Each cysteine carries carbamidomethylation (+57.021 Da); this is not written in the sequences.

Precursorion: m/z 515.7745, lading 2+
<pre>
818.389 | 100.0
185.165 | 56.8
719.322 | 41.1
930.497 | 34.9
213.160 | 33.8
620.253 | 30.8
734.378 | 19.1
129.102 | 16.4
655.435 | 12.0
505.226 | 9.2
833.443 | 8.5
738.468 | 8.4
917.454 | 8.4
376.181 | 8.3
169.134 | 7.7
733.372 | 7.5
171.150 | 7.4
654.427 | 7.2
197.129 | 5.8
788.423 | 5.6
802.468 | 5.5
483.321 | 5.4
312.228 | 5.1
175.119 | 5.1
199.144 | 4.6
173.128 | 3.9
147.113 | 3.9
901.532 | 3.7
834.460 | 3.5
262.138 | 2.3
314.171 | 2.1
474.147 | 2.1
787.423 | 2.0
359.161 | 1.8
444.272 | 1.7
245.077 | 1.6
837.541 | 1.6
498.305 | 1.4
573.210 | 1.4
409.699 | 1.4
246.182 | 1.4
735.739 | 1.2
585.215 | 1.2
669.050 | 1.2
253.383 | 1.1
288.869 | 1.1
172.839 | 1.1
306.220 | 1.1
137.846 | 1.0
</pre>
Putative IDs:
* LVVVDENDK [confident, 99%]
Theoretical neutral mass: 1029.5342 Da | Error: +0.2 ppm | Share of listed intensity explained: 67% | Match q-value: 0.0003 | Observed mass: 1029.534 Da | Residues whose order the peaks leave open: none
Peak labels:
ion	m/z
y1-18	129.102
y1	147.113
int(VV-28)	171.150
a2	185.165
int(VV)	199.144
b2	213.160
int(DE)	245.077
y2	262.138
b3	312.228
int(VVD)	314.171
y3	376.181
y7^2	409.699
int(DEND)	474.147
y4	505.226
y5	620.253
y6	719.322
y7	818.389
y8	917.454

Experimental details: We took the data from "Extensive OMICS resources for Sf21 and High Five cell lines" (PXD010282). Species in the dataset: Spodoptera frugiperda and Trichoplusia ni. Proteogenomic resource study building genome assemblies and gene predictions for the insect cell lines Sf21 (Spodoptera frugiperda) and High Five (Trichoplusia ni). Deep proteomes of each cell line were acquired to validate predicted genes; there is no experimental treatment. The sample: strain: High Five; material: cells; extract: tryptic peptides, high pH reversed-phase prefractionated; method: MaxQuant Andromeda peak list, HCD FTMS. The proteins had been digested by trypsin. Fragments with a clear isotope pattern were recalculated as singly charged ions.